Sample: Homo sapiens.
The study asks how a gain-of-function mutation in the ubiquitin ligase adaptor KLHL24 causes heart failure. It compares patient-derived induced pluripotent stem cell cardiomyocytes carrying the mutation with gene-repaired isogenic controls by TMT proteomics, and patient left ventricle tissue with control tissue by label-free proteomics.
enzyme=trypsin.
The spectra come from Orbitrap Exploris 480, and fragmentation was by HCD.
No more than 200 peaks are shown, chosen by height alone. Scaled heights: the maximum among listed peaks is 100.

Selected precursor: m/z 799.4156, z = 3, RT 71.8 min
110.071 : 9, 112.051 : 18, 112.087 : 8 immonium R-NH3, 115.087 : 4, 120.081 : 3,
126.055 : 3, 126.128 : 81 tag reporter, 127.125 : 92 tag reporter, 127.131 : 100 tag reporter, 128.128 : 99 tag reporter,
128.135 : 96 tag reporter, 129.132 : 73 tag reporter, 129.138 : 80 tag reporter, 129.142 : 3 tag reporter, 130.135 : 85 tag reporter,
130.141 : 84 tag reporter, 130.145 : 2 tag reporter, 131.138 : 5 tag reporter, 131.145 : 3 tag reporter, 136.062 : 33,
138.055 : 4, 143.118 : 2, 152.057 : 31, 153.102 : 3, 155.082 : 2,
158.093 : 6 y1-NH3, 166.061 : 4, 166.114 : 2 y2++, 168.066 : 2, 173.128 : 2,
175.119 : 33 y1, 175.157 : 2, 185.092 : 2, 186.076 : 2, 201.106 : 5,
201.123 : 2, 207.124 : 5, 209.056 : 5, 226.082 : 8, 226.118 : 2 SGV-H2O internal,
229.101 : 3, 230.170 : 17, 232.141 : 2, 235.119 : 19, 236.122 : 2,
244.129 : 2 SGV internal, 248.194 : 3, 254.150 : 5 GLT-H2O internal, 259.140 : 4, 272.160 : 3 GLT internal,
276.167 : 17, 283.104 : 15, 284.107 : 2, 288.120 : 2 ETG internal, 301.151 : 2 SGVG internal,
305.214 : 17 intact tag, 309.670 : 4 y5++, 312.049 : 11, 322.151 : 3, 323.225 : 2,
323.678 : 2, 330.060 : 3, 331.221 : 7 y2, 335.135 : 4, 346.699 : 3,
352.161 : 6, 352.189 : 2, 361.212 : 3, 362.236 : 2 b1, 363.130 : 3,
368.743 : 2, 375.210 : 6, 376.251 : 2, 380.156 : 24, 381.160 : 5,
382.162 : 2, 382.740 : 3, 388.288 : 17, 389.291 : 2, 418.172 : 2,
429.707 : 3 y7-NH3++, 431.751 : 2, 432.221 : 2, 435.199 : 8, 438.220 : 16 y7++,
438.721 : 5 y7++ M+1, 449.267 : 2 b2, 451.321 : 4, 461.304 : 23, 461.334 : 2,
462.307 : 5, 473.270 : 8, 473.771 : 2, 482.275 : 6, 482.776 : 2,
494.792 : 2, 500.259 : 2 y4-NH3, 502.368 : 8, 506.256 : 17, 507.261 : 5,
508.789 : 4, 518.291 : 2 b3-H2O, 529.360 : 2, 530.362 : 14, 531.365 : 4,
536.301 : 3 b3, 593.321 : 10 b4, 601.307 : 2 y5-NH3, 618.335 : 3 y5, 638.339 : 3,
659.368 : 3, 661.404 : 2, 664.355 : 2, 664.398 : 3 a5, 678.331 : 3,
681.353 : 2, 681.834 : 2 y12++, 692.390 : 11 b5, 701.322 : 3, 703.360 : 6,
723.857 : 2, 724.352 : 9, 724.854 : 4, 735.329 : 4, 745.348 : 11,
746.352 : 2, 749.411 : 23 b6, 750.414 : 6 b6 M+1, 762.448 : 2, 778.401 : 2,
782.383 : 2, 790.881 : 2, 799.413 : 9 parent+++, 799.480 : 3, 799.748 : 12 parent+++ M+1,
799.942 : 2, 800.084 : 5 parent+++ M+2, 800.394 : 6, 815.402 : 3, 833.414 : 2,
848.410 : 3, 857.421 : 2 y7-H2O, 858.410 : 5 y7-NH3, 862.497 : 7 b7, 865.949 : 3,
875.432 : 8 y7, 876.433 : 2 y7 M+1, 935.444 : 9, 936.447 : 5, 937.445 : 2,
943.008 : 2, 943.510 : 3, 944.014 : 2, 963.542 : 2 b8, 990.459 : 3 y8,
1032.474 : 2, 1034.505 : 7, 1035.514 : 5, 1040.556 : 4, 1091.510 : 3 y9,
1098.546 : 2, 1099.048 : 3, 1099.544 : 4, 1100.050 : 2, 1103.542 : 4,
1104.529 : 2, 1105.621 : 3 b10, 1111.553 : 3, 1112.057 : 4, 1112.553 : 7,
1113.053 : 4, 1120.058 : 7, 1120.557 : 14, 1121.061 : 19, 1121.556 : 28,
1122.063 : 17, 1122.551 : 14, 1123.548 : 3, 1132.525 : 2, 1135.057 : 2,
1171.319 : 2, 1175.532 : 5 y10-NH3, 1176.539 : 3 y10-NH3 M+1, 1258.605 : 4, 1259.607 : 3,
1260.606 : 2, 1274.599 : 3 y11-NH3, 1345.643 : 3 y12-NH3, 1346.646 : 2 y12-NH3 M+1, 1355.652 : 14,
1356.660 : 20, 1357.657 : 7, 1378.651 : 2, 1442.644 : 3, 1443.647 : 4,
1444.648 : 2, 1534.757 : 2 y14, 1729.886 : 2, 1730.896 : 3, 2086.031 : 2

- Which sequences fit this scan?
  (+304.21)-GSSGVGLTAAVTTDQETGERR, probability 99%